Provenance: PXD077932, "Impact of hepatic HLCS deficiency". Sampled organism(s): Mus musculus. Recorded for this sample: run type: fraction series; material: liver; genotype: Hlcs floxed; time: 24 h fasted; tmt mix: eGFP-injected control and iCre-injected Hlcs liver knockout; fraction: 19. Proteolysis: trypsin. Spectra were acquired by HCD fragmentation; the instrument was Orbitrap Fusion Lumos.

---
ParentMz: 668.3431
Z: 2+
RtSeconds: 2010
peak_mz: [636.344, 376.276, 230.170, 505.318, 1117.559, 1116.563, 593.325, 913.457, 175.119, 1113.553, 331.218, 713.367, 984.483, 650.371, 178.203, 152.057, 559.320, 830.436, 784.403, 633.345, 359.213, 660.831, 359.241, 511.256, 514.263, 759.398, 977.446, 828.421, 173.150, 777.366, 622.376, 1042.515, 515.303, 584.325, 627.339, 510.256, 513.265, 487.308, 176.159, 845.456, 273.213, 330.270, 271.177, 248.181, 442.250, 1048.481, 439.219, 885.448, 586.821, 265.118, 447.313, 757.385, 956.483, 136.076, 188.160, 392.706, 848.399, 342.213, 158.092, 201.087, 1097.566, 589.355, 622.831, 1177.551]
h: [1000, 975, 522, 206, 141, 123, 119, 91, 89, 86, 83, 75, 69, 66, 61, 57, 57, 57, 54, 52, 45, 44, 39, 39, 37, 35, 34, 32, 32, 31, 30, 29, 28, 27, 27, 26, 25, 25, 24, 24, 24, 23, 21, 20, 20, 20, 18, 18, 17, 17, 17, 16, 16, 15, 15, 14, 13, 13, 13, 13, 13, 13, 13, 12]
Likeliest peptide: [TMT6plex]-EM[Oxidation]AAEAEALR
Estimated probability: 0.90
Modifications: a TMT 6/10/11-plex tag on the N-terminus and oxidation on M2; Elemental formula: C52[13C]4H95N14[15N]O20S; Theoretical neutral mass: 1334.6703 Da; Precursor mass error: +1.0 ppm; Backbone bonds with an ion: 8 of 9; Organism: Mus musculus; Order taken from the database: A4-E5
Identified fragments: 158.092 y1-NH3 | 175.119 y1 | 230.170 intact tag | 271.177 y2-NH3 | 331.218 a1 | 342.213 y3-NH3 | 359.213 b1 | 359.241 y3 | 442.250 b2-CH4SO | 559.320 y5 | 584.325 b4-CH4SO | 636.344 precursor-CH4SO 2+ | 713.367 b5-CH4SO | 759.398 y7 | 777.366 b5 | 784.403 b6-CH4SO | 830.436 y8 | 848.399 b6 | 977.446 b7 | 984.483 b8-CH4SO | 1048.481 b8 | 1097.566 b9-CH4SO